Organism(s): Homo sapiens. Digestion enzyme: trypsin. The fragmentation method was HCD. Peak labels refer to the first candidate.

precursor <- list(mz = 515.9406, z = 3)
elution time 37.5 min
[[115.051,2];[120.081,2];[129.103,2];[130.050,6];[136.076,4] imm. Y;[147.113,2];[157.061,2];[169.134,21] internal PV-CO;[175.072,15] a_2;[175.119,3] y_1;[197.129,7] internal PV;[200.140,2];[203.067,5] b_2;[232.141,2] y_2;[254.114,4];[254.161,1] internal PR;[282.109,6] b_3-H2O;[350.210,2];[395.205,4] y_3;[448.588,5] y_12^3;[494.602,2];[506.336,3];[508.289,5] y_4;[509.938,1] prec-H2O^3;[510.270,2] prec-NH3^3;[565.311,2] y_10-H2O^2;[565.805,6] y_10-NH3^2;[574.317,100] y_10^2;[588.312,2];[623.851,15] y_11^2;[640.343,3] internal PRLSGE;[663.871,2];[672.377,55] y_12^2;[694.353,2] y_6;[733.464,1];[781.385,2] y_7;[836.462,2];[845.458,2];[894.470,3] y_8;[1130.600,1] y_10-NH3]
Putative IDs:
#1 DSPVPRLSGELYGR (near certain)
Modified residues: none
Molecular formula: C67H108N20O22
Theoretical neutral mass: 1544.7947 Da
Protein match: Galactosylceramide sulfotransferase (GAL3ST1, Q99999)
Organism: Homo sapiens
Precursor neutral mass: 1544.800 Da
Residues whose order the peaks leave open: D1-S2, P5-R6, G9-E10